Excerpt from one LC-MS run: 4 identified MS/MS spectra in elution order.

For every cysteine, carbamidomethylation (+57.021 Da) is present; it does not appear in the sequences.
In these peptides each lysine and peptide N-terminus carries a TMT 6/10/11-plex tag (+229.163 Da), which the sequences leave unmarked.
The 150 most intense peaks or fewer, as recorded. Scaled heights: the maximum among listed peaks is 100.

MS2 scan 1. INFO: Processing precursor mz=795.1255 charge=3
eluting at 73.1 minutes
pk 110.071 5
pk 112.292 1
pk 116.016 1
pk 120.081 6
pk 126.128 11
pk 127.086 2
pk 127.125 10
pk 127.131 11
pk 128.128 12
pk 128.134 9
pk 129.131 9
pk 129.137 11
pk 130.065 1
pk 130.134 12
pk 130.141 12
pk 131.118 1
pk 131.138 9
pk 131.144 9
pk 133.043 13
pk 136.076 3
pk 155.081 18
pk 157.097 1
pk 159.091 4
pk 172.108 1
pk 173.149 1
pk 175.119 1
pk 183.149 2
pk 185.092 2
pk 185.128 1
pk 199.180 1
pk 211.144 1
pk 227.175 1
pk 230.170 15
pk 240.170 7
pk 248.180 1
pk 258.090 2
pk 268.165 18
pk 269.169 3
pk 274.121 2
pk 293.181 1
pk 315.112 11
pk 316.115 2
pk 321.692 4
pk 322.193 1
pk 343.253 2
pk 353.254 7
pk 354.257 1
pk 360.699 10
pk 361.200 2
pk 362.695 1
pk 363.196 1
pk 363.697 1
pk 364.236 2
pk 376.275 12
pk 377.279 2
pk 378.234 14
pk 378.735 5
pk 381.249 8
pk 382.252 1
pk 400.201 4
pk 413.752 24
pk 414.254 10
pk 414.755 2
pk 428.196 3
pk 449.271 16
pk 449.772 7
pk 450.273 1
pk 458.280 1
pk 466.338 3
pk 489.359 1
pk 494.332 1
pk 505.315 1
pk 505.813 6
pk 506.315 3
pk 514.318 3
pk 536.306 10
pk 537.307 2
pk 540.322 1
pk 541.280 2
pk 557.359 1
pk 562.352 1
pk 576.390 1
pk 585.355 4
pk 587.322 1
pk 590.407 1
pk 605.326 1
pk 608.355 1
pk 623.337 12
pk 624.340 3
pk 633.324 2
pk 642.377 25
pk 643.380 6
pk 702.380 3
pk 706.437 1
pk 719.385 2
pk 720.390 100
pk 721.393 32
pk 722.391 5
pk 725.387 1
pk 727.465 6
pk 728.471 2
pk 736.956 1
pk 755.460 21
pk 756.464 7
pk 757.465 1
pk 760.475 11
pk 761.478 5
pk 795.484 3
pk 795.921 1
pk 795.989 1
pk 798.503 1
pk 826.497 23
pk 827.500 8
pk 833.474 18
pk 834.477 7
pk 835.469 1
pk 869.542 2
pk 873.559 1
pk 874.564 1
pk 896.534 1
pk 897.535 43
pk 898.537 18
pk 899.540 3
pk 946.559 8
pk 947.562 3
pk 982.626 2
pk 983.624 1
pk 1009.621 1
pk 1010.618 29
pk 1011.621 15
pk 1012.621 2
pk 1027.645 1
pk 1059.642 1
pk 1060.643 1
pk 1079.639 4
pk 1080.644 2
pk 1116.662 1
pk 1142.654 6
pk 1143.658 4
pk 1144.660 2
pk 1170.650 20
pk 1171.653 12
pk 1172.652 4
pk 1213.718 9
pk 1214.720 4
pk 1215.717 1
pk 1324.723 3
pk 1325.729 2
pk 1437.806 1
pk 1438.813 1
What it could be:
1. LGNAGIAALCPGLLLPSCK	0.99
Molecular formula: C100[13C]8H185N25[15N]2O28S2
Monoisotopic mass: 2382.3533 Da
Backbone bonds with an ion: 17 of 18
From protein: Ribonuclease inhibitor (Rnh1, Q91VI7)
Peak labels:
| m/z | ion |
|---|---|
| 126.128 | reporter |
| 127.086 | PG-CO internal |
| 127.125 | reporter |
| 127.131 | reporter |
| 128.128 | reporter |
| 128.134 | reporter |
| 129.131 | reporter |
| 129.137 | reporter |
| 130.134 | reporter |
| 130.141 | reporter |
| 131.138 | reporter |
| 131.144 | reporter |
| 133.043 | immonium C(cam) |
| 155.081 | PG internal |
| 157.097 | PS-CO internal |
| 183.149 | LP-CO internal |
| 185.092 | PS internal |
| 185.128 | IA internal |
| 199.180 | LL-CO internal |
| 211.144 | LP internal |
| 227.175 | LL internal |
| 230.170 | intact tag |
| 258.090 | CP internal |
| 268.165 | PGL internal |
| 269.169 | PGL internal isotope |
| 274.121 | LC internal |
| 315.112 | CPG internal |
| 316.115 | CPG internal isotope |
| 343.253 | b1 |
| 360.699 | y4 2+ |
| 361.200 | y4 2+ isotope |
| 376.275 | y1 |
| 377.279 | y1 isotope |
| 381.249 | PGLL internal |
| 382.252 | PGLL internal isotope |
| 428.196 | LCPG internal |
| 494.332 | PGLLL internal |
| 514.318 | b3 |
| 536.306 | y2 |
| 537.307 | y2 isotope |
| 557.359 | a4 |
| 585.355 | b4 |
| 605.326 | y3-H2O |
| 623.337 | y3 |
| 624.340 | y3 isotope |
| 642.377 | b5 |
| 643.380 | b5 isotope |
| 702.380 | y4-H2O |
| 720.390 | y4 |
| 721.393 | y4 isotope |
| 722.391 | y4 2nd isotope |
| 727.465 | a6 |
| 728.471 | a6 isotope |
| 755.460 | b6 |
| 756.464 | b6 isotope |
| 757.465 | b6 2nd isotope |
| 798.503 | a7 |
| 826.497 | b7 |
| 827.500 | b7 isotope |
| 833.474 | y5 |
| 834.477 | y5 isotope |
| 869.542 | a8 |
| 897.535 | b8 |
| 898.537 | b8 isotope |
| 899.540 | b8 2nd isotope |
| 946.559 | y6 |
| 947.562 | y6 isotope |
| 982.626 | a9 |
| 983.624 | a9 isotope |
| 1010.618 | b9 |
| 1011.621 | b9 isotope |
| 1012.621 | b9 2nd isotope |
| 1059.642 | y7 |
| 1060.643 | y7 isotope |
| 1116.662 | y8 |
| 1142.654 | a10 |
| 1143.658 | a10 isotope |
| 1144.660 | a10 2nd isotope |
| 1170.650 | b10 |
| 1171.653 | b10 isotope |
| 1172.652 | b10 2nd isotope |
| 1213.718 | y9 |
| 1214.720 | y9 isotope |
| 1215.717 | y9 2nd isotope |
| 1324.723 | b12 |
| 1325.729 | b12 isotope |
| 1437.806 | b13 |
| 1438.813 | b13 isotope |

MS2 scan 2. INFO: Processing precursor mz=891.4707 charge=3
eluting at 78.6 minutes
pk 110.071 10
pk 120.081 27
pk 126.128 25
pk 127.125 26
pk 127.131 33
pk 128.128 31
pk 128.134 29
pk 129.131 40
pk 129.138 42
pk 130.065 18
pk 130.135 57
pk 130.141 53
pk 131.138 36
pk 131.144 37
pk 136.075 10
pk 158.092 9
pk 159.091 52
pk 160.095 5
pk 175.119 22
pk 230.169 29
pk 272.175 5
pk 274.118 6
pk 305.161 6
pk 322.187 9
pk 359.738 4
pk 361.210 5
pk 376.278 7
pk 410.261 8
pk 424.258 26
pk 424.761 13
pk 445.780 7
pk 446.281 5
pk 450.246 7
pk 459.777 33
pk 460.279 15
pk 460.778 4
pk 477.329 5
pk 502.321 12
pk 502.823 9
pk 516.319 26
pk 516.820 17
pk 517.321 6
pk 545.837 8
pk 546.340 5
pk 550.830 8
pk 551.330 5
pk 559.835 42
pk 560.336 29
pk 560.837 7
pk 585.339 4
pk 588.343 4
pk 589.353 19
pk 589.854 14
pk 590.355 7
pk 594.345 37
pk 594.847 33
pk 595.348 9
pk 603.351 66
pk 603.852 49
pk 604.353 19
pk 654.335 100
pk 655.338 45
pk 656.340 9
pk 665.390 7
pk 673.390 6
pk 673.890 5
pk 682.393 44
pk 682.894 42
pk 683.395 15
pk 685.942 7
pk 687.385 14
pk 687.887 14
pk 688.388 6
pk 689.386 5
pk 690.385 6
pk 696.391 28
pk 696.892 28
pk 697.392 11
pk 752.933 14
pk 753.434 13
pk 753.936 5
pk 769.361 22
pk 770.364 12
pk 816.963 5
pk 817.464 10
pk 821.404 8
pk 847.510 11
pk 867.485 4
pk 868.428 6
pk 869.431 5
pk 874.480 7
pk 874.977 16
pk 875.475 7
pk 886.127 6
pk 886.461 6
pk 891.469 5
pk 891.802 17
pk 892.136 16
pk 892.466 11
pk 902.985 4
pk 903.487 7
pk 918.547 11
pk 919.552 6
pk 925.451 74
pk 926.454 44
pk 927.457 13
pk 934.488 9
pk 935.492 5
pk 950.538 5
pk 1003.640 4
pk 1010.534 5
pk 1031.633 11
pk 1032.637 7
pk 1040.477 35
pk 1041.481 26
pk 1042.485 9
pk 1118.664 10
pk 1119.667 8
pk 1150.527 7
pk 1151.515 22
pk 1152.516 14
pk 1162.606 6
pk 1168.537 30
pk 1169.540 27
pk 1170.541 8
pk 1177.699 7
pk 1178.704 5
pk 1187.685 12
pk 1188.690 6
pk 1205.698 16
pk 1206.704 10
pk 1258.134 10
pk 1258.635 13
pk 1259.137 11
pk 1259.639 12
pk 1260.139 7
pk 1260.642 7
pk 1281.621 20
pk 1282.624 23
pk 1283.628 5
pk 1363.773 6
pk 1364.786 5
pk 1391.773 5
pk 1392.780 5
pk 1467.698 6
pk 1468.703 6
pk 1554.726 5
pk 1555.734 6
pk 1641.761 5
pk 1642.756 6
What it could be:
1. MKEALSSWLQDGVDGFQFR	0.99
Molecular formula: C115[13C]8H188N28[15N]2O34S
Monoisotopic mass: 2671.3834 Da
Backbone bonds with an ion: 17 of 18
From protein: Amino acid transporter heavy chain SLC3A2 (Slc3a2, P10852)
Peak labels:
| m/z | ion |
|---|---|
| 120.081 | immonium F |
| 126.128 | reporter |
| 127.125 | reporter |
| 127.131 | reporter |
| 128.128 | reporter |
| 128.134 | reporter |
| 129.131 | reporter |
| 129.138 | reporter |
| 130.135 | reporter |
| 130.141 | reporter |
| 131.138 | reporter |
| 131.144 | reporter |
| 158.092 | y1-NH3 |
| 159.091 | immonium W |
| 160.095 | immonium W isotope |
| 175.119 | y1 |
| 230.169 | intact tag |
| 274.118 | SW internal |
| 305.161 | y2-NH3 |
| 322.187 | y2 |
| 359.738 | b2 2+ |
| 361.210 | b1 |
| 424.258 | b3 2+ |
| 424.761 | b3 2+ isotope |
| 450.246 | y3 |
| 459.777 | b4 2+ |
| 460.279 | b4 2+ isotope |
| 460.778 | b4 2+ 2nd isotope |
| 516.319 | b5 2+ |
| 516.820 | b5 2+ isotope |
| 517.321 | b5 2+ 2nd isotope |
| 550.830 | b6-H2O 2+ |
| 551.330 | b6-H2O 2+ isotope |
| 559.835 | b6 2+ |
| 560.336 | b6 2+ isotope |
| 560.837 | b6 2+ 2nd isotope |
| 594.345 | b7-H2O 2+ |
| 594.847 | b7-H2O 2+ isotope |
| 595.348 | b7-H2O 2+ 2nd isotope |
| 603.351 | b7 2+ |
| 603.852 | b7 2+ isotope |
| 604.353 | b7 2+ 2nd isotope |
| 654.335 | y5 |
| 655.338 | y5 isotope |
| 656.340 | y5 2nd isotope |
| 687.385 | b8-H2O 2+ |
| 687.887 | b8-H2O 2+ isotope |
| 688.388 | b8-H2O 2+ 2nd isotope |
| 696.391 | b8 2+ |
| 696.892 | b8 2+ isotope |
| 697.392 | b8 2+ 2nd isotope |
| 752.933 | b9 2+ |
| 753.434 | b9 2+ isotope |
| 753.936 | b9 2+ 2nd isotope |
| 769.361 | y6 |
| 770.364 | y6 isotope |
| 816.963 | b10 2+ |
| 847.510 | b3 |
| 868.428 | y7 |
| 869.431 | y7 isotope |
| 874.480 | b11 2+ |
| 891.469 | precursor 3+ |
| 902.985 | b12 2+ |
| 903.487 | b12 2+ isotope |
| 918.547 | b4 |
| 919.552 | b4 isotope |
| 925.451 | y8 |
| 926.454 | y8 isotope |
| 927.457 | y8 2nd isotope |
| 1003.640 | a5 |
| 1031.633 | b5 |
| 1032.637 | b5 isotope |
| 1040.477 | y9 |
| 1041.481 | y9 isotope |
| 1042.485 | y9 2nd isotope |
| 1118.664 | b6 |
| 1119.667 | b6 isotope |
| 1150.527 | y10-H2O |
| 1151.515 | y10-NH3 |
| 1152.516 | y10-NH3 isotope |
| 1168.537 | y10 |
| 1169.540 | y10 isotope |
| 1170.541 | y10 2nd isotope |
| 1177.699 | a7 |
| 1178.704 | a7 isotope |
| 1187.685 | b7-H2O |
| 1188.690 | b7-H2O isotope |
| 1205.698 | b7 |
| 1206.704 | b7 isotope |
| 1281.621 | y11 |
| 1282.624 | y11 isotope |
| 1283.628 | y11 2nd isotope |
| 1363.773 | a8 |
| 1364.786 | a8 isotope |
| 1391.773 | b8 |
| 1392.780 | b8 isotope |
| 1467.698 | y12 |
| 1468.703 | y12 isotope |
| 1554.726 | y13 |
| 1555.734 | y13 isotope |
| 1641.761 | y14 |
| 1642.756 | y14 isotope |

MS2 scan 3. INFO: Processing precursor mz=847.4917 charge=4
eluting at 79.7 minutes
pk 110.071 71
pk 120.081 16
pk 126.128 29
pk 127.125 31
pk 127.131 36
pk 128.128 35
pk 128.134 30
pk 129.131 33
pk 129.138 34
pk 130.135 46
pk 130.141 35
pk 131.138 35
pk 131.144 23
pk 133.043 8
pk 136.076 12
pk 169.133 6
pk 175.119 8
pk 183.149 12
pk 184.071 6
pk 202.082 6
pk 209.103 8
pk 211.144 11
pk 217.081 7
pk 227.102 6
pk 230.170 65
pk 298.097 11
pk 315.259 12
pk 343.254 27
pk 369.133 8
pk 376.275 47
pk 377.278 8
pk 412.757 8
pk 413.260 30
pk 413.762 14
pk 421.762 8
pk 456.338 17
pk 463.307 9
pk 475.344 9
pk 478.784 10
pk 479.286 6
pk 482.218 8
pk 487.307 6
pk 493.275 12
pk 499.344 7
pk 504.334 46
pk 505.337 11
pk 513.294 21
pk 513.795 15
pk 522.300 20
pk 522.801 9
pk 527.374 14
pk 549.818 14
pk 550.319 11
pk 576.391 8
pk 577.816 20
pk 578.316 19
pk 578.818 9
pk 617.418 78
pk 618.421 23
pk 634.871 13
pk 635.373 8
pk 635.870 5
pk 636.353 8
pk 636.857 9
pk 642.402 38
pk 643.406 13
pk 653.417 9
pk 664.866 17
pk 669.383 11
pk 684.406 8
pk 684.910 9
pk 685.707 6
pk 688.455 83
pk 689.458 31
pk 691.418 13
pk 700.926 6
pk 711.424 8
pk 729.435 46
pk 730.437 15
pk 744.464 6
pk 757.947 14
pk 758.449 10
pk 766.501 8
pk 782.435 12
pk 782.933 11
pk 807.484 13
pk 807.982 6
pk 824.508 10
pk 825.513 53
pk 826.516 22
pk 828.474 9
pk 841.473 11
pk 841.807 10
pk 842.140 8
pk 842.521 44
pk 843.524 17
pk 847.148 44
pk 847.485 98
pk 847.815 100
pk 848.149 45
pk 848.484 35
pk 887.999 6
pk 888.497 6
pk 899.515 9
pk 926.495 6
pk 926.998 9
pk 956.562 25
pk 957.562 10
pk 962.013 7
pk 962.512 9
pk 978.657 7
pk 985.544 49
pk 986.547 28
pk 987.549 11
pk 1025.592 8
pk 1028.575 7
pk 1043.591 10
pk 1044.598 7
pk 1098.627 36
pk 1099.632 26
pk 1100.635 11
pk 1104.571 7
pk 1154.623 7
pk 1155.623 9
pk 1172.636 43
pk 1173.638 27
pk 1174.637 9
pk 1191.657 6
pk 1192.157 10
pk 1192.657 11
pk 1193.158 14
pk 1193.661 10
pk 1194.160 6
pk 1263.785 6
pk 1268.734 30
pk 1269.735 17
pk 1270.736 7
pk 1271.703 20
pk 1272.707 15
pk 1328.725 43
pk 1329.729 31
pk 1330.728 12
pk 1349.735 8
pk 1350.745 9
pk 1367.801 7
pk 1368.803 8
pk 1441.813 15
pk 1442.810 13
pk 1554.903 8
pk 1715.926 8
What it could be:
1. APVVGILVLDGHNVPLPEPLEVAHDLSK	0.99
Molecular formula: C150[13C]8H258N36[15N]2O43
Monoisotopic mass: 3385.9379 Da
Backbone bonds with an ion: 15 of 27
From protein: LLGL scribble cell polarity complex component 2 (Llgl2, Q3TJ91)
Peak labels:
| m/z | ion |
|---|---|
| 110.071 | immonium H |
| 126.128 | reporter |
| 127.125 | reporter |
| 127.131 | reporter |
| 128.128 | reporter |
| 128.134 | reporter |
| 129.131 | reporter |
| 129.138 | reporter |
| 130.135 | reporter |
| 130.141 | reporter |
| 131.138 | reporter |
| 131.144 | reporter |
| 230.170 | intact tag |
| 376.275 | y1 |
| 377.278 | y1 isotope |
| 463.307 | y2 |
| 576.391 | y3 |
| 653.417 | b5 |
| 669.383 | y10 2+ |
| 691.418 | y4 |
| 700.926 | b12 2+ |
| 757.947 | b13 2+ |
| 758.449 | b13 2+ isotope |
| 766.501 | b6 |
| 782.435 | y12 2+ |
| 782.933 | y12 2+ isotope |
| 807.484 | b14 2+ |
| 807.982 | b14 2+ isotope |
| 828.474 | y5 |
| 847.485 | precursor 4+ |
| 899.515 | y6 |
| 978.657 | b8 |
| 985.544 | y16-NH3 2+ |
| 1025.592 | b18 2+ |
| 1263.785 | b11 |

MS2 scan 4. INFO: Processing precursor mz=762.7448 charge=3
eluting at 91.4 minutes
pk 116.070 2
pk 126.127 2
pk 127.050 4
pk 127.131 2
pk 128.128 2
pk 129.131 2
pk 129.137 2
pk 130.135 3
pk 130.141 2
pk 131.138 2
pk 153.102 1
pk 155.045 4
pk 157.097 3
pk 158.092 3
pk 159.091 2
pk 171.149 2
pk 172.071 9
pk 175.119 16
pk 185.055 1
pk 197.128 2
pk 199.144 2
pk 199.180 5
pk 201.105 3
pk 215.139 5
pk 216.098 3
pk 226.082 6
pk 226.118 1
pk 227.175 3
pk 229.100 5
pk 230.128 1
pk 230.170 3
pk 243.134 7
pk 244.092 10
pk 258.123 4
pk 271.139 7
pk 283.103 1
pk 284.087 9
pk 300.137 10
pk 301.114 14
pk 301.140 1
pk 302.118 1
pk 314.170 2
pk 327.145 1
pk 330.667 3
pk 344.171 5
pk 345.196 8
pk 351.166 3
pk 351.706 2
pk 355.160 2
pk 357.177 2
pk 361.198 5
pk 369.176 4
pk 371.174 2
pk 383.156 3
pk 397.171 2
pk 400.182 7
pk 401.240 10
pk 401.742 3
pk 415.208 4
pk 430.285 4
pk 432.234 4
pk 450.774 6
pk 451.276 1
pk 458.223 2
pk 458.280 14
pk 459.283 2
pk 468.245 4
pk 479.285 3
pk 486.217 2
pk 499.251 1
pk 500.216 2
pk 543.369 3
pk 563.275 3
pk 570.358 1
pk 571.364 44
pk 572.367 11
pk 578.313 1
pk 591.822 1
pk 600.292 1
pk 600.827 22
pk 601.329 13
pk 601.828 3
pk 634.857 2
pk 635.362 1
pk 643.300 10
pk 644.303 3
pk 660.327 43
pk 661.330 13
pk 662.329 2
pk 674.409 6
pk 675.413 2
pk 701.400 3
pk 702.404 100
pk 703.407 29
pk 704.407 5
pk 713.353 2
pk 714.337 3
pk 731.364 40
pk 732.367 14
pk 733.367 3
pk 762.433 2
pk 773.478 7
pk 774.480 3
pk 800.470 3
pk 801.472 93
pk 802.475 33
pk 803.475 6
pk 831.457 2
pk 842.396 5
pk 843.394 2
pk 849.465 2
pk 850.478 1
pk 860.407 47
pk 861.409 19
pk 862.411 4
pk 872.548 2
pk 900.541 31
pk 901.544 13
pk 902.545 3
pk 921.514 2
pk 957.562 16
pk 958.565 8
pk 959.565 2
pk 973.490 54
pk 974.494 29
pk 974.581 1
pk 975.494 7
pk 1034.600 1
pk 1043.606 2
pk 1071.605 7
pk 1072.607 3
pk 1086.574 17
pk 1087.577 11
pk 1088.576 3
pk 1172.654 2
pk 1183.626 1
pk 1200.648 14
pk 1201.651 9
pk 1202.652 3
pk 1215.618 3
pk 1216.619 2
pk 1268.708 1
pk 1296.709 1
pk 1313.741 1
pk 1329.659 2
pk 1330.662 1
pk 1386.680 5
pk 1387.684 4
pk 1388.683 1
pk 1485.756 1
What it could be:
1. DILMVVGNEIIEAPMAWR	0.99
Molecular formula: C100[13C]4H169N24[15N]O28S2
Monoisotopic mass: 2285.2115 Da
Backbone bonds with an ion: 17 of 17
From protein: Glycine amidinotransferase, mitochondrial (Gatm, Q9D964)
Peak labels:
| m/z | ion |
|---|---|
| 126.127 | reporter |
| 127.131 | reporter |
| 128.128 | reporter |
| 129.131 | reporter |
| 129.137 | reporter |
| 130.135 | reporter |
| 130.141 | reporter |
| 131.138 | reporter |
| 157.097 | VG internal |
| 158.092 | y1-NH3 |
| 159.091 | immonium W |
| 171.149 | VV-CO internal |
| 172.071 | GN internal |
| 175.119 | y1 |
| 199.144 | VV internal |
| 199.180 | IL-CO internal |
| 201.105 | PM-CO internal |
| 215.139 | EI-CO internal |
| 216.098 | NE-CO internal |
| 226.082 | NE-H2O internal |
| 227.175 | IL internal |
| 229.100 | PM internal |
| 230.128 | AW-CO internal |
| 230.170 | intact tag |
| 243.134 | EI internal |
| 244.092 | NE internal |
| 258.123 | AW internal |
| 271.139 | VGN internal |
| 283.103 | GNE-H2O internal |
| 300.137 | APM internal |
| 301.114 | GNE internal |
| 301.140 | APM internal isotope |
| 302.118 | GNE internal isotope |
| 314.170 | IEA internal |
| 330.667 | y5 2+ |
| 344.171 | y2-NH3 |
| 345.196 | b1 |
| 357.177 | NEI internal |
| 361.198 | y2 |
| 371.174 | APMA internal |
| 400.182 | VGNE internal |
| 415.208 | y3-NH3 |
| 430.285 | a2 |
| 432.234 | y3 |
| 458.280 | b2 |
| 459.283 | b2 isotope |
| 486.217 | PMAW internal |
| 543.369 | a3 |
| 563.275 | y4 |
| 571.364 | b3 |
| 572.367 | b3 isotope |
| 643.300 | y5-NH3 |
| 644.303 | y5-NH3 isotope |
| 660.327 | y5 |
| 661.330 | y5 isotope |
| 662.329 | y5 2nd isotope |
| 674.409 | a4 |
| 675.413 | a4 isotope |
| 702.404 | b4 |
| 703.407 | b4 isotope |
| 704.407 | b4 2nd isotope |
| 714.337 | y6-NH3 |
| 731.364 | y6 |
| 732.367 | y6 isotope |
| 733.367 | y6 2nd isotope |
| 773.478 | a5 |
| 774.480 | a5 isotope |
| 801.472 | b5 |
| 802.475 | b5 isotope |
| 803.475 | b5 2nd isotope |
| 842.396 | y7-H2O |
| 843.394 | y7-H2O isotope |
| 860.407 | y7 |
| 861.409 | y7 isotope |
| 862.411 | y7 2nd isotope |
| 872.548 | a6 |
| 900.541 | b6 |
| 901.544 | b6 isotope |
| 902.545 | b6 2nd isotope |
| 957.562 | b7 |
| 958.565 | b7 isotope |
| 959.565 | b7 2nd isotope |
| 973.490 | y8 |
| 974.494 | y8 isotope |
| 975.494 | y8 2nd isotope |
| 1043.606 | a8 |
| 1071.605 | b8 |
| 1072.607 | b8 isotope |
| 1086.574 | y9 |
| 1087.577 | y9 isotope |
| 1088.576 | y9 2nd isotope |
| 1172.654 | a9 |
| 1183.626 | b9-NH3 |
| 1200.648 | b9 |
| 1201.651 | b9 isotope |
| 1202.652 | b9 2nd isotope |
| 1215.618 | y10 |
| 1216.619 | y10 isotope |
| 1296.709 | b10-NH3 |
| 1313.741 | b10 |
| 1329.659 | y11 |
| 1330.662 | y11 isotope |
| 1386.680 | y12 |
| 1387.684 | y12 isotope |
| 1388.683 | y12 2nd isotope |
| 1485.756 | y13 |

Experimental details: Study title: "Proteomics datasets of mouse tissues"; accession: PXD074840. Material from Mus musculus was analysed. Recorded for this sample: strain: C57BL/6N; sex: male and female mixed in TMT set. Protein cleavage by trypsin. The mass spectrometer used was Orbitrap Exploris 240, with HCD as the fragmentation method.